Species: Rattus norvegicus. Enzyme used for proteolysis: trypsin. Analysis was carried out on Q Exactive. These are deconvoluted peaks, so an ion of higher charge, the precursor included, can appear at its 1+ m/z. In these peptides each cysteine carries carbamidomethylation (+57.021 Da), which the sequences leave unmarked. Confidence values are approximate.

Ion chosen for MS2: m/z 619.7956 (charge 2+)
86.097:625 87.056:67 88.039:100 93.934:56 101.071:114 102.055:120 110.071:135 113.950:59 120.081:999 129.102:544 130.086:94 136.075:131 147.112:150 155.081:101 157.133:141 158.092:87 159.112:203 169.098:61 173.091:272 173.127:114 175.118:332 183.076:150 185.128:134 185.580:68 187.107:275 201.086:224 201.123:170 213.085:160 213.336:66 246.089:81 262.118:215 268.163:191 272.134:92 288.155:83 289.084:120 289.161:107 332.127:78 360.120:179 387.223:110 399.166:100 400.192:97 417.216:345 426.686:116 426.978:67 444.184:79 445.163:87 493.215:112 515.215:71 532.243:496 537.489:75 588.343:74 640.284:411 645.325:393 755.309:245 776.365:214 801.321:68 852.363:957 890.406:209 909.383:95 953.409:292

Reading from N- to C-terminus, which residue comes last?
Arginine (R).

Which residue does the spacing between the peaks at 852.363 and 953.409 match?
With a residue mass of 101.048, threonine (T) matches the gap of 101.046.

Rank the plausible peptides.
VSVTPDFSACR (prob. 99%)

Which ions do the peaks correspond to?
88.039 [imm. D] | 120.081 [imm. F] | 158.092 [y1-NH3] | 159.112 [a2] | 169.098 [b2-H2O] | 175.118 [y1] | 187.107 [b2] | 268.163 [b3-H2O] | 288.155 [int SVT] | 387.223 [b4] | 426.686 [y7^2+] | 493.215 [y4] | 640.284 [y5] | 755.309 [y6] | 852.363 [y7] | 953.409 [y8]

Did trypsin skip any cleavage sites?
Missed cleavages: none.

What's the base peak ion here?
Ion imm. F is the peak at m/z 120.081: the immonium ion of phenylalanine.

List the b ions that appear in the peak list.
b2 and b4.